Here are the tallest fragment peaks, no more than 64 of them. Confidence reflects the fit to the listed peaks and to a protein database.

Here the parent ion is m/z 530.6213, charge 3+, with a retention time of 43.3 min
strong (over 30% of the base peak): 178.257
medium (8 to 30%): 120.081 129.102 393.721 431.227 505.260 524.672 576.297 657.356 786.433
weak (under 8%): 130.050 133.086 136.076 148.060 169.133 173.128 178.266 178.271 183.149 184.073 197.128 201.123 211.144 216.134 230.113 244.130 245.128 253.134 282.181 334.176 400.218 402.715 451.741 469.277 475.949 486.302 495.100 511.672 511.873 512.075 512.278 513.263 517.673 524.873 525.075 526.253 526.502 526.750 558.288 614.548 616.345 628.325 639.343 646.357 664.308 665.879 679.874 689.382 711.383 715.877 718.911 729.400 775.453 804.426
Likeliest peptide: STKGPSVFPLAPSSKS
Estimated probability: 0.90
Chemical formula: C71H116N18O23; Calculated monoisotopic mass: 1588.8461 Da; Error: -2.5 ppm; Bond coverage: 6 of 15; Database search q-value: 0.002; Neutral mass: 1588.842 Da
Fragment assignments: imm(F) = 120.081 | y2-18 = 216.134 | y5-18^2 = 244.130 | y5^2 = 253.134 | internal-PLA = 282.181 | internal-SVF = 334.176 | y8^2 = 393.721 | internal-PSSK = 400.218 | b8^2 = 402.715 | internal-PSVF = 431.227 | y5 = 505.260 | b6 = 558.288 | y6 = 576.297 | b7-18 = 639.343 | b7 = 657.356 | y7 = 689.382 | y8 = 786.433 | b8 = 804.426

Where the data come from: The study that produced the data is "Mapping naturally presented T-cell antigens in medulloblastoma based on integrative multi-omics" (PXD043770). Sample origin: Homo sapiens. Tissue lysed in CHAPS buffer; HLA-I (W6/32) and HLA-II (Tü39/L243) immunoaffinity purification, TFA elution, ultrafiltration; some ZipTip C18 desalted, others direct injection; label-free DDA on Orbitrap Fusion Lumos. Sample details: material: brain tumor tissue; clinical group: medulloblastoma; extract: HLA class II immunoprecipitation (Tü39 and L243). No digest: the peptides were measured without adding a protease. Instrument and fragmentation method: Orbitrap Fusion Lumos, HCD.